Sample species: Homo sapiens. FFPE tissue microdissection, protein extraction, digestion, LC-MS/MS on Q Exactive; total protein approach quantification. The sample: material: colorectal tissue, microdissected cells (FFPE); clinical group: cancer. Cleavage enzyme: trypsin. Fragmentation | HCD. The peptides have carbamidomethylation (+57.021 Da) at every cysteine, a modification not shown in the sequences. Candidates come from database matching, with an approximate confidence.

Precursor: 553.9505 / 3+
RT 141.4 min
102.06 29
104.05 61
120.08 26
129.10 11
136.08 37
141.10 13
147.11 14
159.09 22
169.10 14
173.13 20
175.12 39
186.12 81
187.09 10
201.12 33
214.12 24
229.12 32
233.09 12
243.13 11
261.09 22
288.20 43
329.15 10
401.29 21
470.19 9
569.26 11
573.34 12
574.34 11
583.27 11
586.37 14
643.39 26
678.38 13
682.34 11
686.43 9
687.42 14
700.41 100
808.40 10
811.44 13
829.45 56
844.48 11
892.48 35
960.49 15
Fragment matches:
| m/z | ion |
|---|---|
| 175.12 | y1+ +R |
| 288.20 | y2+ +L |
| 401.29 | y3+ +I |
| 586.37 | y5+ +GQ |
| 643.39 | y6+ +G |
| 700.41 | y7+ +G |
| 829.45 | y8+ +E |
| 960.49 | y9+ +M |
| 229.12 | b2+ +VE |
| 811.44 | y8-H2O+ |
| 569.26 | b6-H2O+ |
| 682.34 | b7-H2O+ |
| 201.12 | a2+ |
| 233.09 | int(ME-CO) |
| 261.09 | int(ME) |
| 102.06 | imm E |
| 104.05 | imm M |
Ranked matches:
#1 VEVDGSIMEGGGQILR: firm, 99%
Chemical formula: C69H118N20O25S
Error: -0.1 ppm
Share of listed intensity explained: 56%
Cleavages seen: 9 of 15
Species: Homo sapiens
Precursor neutral mass: 1658.830 Da
Order not fixed by the main ion series: V1-E2, V3-I7, G12-Q13